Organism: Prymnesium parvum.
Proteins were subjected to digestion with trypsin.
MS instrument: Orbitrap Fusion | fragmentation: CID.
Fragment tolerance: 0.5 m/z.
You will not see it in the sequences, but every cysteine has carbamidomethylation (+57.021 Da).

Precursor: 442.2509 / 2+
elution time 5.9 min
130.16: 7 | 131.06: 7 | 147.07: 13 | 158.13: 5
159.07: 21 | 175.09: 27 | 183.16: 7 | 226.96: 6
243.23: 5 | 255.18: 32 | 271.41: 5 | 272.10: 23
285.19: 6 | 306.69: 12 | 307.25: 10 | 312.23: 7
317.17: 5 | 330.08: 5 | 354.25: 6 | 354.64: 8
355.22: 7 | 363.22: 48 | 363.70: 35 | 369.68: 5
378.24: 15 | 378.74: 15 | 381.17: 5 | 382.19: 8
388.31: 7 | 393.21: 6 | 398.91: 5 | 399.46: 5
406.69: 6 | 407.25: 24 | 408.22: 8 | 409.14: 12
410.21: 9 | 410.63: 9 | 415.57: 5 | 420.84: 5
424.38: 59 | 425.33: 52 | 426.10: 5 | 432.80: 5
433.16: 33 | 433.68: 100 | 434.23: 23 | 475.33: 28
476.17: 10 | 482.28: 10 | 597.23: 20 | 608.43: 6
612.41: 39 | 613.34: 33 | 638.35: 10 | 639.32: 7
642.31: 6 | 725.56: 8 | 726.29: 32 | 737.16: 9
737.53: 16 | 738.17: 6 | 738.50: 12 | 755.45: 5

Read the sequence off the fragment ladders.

Precursor neutral mass is 882.487 Da (m/z 442.2509, charge state 2+).

y-ion ladder, read starting at the C-terminus, from H2O plus a proton (19.018):
y1 147.07: +128.05 = K/Q
y3 317.17: +170.10 = a gap, perhaps A + V, or G + L/I
y4 388.31: +71.14 = A
y5 475.33: +87.02 = S
y6 612.41: +137.08 = H
y7 725.56: +113.15 = L/I
What remains between the final y ion and the whole peptide (MH+)? 157.93 = a gap, perhaps A + S, or G + T

For the b series, read from the N-terminus and start from a proton (1.007):
b2 159.07: +158.06 = a gap, perhaps A + S, or G + T
b3 272.10: +113.03 = L/I
b4 409.14: +137.04 = H
b ion 638.35: +229.21 = a gap, perhaps D + N, or K/Q + T
b ion 737.53: +99.18 = V
What remains between the final b ion and the whole peptide (MH+, less water)? 127.95 = K/Q

b 638.35 plus y 317.17 differs from the neutral mass plus two protons by 71.02 = A

These singly charged ions give only part of the sequence: [gap 158.06]LHSAAV(K/Q). L = Leu or Ile.

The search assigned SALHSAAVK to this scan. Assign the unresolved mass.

158.06 = SA (calculated 158.069)
Its calculated mass is 882.492 Da, and the precursor gives 882.487.

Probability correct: 0.99
Fragment matches:
y1-NH3	130.16
a2	131.06
y1	147.07
b2	159.07
b3	272.10
y6^2+	306.69
y3	317.17
y7^2+	363.22
y4	388.31
b4	409.14
precursor-H2O^2+	433.68
y5	475.33
y5 13C	476.17
y6	612.41
b7	638.35
y7	725.56
b8	737.53